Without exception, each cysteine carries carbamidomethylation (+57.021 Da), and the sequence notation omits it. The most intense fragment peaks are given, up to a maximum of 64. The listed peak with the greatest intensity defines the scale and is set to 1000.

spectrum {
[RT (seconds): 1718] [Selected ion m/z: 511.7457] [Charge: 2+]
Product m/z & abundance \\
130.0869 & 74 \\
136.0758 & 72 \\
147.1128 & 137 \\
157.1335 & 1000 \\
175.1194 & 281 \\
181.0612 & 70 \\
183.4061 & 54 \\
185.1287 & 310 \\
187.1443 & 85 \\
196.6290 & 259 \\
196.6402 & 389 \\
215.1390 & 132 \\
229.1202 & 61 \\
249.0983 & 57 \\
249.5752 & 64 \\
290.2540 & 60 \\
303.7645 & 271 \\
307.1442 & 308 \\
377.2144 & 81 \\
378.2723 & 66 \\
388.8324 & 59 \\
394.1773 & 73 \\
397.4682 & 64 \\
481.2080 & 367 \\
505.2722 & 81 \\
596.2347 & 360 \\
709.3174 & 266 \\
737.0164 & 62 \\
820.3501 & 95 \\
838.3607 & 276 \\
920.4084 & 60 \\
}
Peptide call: ALELDSSCK
How sure: 0.99
Modifications: only the fixed ones; Formula: C41H71N11O17S; Matched intensity: 59%; Source protein: Stress-induced-phosphoprotein 1 (STIP1, F7E1X2); Taxon: Equus caballus; Neutral mass: 1021.477 Da; Residues whose order the peaks leave open: A1-L2
Assignments: y1-NH3 130.0869, y1 147.1128, a2 157.1335, b2 185.1287, LD internal 229.1202, y2 307.1442, y3 394.1773, y4 481.2080, y5 596.2347, y6 709.3174, y7-H2O 820.3501, y7 838.3607

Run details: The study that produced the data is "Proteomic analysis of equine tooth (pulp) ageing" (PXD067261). This one is from Equus caballus. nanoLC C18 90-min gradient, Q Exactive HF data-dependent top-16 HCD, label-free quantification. Conditions of this sample: material: dental pulp of cheek tooth; extract: guanidine hydrochloride extract. Proteins were cut into peptides with trypsin. The measurements were made on Q Exactive HF.